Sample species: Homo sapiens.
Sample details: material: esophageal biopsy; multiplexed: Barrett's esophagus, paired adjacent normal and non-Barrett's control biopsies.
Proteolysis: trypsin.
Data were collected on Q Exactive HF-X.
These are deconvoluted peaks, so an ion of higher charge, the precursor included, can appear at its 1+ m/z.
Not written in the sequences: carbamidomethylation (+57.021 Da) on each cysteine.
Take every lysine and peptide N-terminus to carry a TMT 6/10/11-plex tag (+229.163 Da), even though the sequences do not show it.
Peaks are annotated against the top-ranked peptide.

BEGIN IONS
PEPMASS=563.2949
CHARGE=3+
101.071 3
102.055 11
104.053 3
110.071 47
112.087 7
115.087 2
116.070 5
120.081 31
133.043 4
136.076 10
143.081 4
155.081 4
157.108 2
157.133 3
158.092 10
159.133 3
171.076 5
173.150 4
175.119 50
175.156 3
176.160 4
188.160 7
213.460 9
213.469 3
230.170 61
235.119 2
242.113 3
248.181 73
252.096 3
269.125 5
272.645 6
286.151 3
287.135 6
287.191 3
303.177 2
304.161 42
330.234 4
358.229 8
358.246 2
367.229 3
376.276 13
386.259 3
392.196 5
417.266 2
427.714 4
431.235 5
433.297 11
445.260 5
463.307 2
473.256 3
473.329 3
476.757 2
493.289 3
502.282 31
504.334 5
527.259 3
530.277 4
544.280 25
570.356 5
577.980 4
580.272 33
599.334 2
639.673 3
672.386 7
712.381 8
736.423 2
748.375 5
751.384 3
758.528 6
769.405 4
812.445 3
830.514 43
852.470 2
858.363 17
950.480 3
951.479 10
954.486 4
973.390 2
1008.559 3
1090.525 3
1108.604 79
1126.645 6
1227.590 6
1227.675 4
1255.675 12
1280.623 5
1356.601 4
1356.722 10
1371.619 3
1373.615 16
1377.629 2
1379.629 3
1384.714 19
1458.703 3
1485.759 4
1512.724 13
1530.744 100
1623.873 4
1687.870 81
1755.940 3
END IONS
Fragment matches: y1 +R = 175.12, y2 +E = 304.16, y4 +FE = 580.27, y6 +YD = 858.36, y7 +D = 973.39, b1 +Q = 358.23, b2^2 +K = 358.25, b3 +D = 830.51, b5 +YD = 1108.60, b6 +F = 1255.68, b7 +E = 1384.71, y1-H2O = 157.11, y1-NH3 = 158.09, y2-H2O = 286.15, y2-NH3 = 287.14, b8-H2O^2 = 748.38, a1 = 330.23, a6 = 1227.68, a7 = 1356.72, p = 1687.87, KDYD internal = 751.38, imm Q = 101.07, imm E = 102.06, imm R-NH3 = 112.09, imm F = 120.08, imm Y = 136.08, cleaved tag = 230.17
Candidates: {"QKDYDFEER": 0.99}
Modified residues: only the fixed ones
Monoisotopic mass: 1686.8619 Da
Precursor mass error: +0.6 ppm
From protein: Zinc finger matrin-type protein 2 (ZMAT2, Q96NC0)
Residues: 137-145
Observed mass: 1686.863 Da
Residues whose order the peaks leave open: Y4-D5